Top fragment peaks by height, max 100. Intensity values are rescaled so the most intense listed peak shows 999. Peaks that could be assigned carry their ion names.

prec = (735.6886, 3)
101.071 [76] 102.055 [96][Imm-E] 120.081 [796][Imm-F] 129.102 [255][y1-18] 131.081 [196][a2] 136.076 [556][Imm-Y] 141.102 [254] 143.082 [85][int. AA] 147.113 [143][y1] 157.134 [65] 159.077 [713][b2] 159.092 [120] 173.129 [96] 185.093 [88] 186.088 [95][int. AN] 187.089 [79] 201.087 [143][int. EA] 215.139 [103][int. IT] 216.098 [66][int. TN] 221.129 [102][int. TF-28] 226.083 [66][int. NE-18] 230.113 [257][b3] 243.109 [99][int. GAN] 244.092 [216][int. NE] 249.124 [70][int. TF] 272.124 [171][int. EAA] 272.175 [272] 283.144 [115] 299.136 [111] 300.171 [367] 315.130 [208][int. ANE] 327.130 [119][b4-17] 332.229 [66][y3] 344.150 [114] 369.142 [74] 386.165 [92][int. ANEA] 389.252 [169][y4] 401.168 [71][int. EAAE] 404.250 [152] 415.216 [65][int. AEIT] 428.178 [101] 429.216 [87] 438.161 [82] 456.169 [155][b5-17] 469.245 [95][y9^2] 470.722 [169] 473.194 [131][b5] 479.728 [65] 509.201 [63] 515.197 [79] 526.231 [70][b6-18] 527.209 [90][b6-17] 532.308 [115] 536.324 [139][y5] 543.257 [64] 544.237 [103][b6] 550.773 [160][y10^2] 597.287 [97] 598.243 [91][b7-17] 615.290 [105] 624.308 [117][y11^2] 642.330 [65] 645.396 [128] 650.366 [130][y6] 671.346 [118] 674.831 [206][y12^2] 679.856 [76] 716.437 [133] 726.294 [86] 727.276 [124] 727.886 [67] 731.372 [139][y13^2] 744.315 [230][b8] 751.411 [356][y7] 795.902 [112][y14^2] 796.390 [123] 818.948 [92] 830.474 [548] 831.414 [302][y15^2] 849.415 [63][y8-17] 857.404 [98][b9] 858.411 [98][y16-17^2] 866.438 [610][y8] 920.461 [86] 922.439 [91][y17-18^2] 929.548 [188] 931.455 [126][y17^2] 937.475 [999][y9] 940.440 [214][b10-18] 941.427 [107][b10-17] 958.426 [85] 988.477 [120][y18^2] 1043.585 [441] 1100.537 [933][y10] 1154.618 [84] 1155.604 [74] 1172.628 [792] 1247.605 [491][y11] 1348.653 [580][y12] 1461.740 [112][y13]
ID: TGANEAAEITFYADTNFGGKK 99%
Modifications: none | Share of listed intensity explained: 66% | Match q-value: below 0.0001 | Protein's organism: Cellulophaga lytica
Probably mixed in: LWENVNALQSGLK/2 at m/z 736.40, with 300.17 (b2); 404.25 (y4); 429.22 (b3); 532.31 (y5); 543.26 (b4); 642.33 (b5); 645.40 (y6); 830.47 (y8); 929.55 (y9); 1043.59 (y10); 1172.63 (y11)

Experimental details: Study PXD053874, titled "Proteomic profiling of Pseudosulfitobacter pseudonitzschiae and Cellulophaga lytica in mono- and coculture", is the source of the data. Organisms in this study: Cellulophaga lytica and Pseudosulfitobacter pseudonitzschiae. Sample conditions: material: cells from agar colonies; medium: RMAR agar (1.2% agar). The proteins underwent trypsin digestion. Fragmentation by HCD; spectra measured on Orbitrap Exploris 480.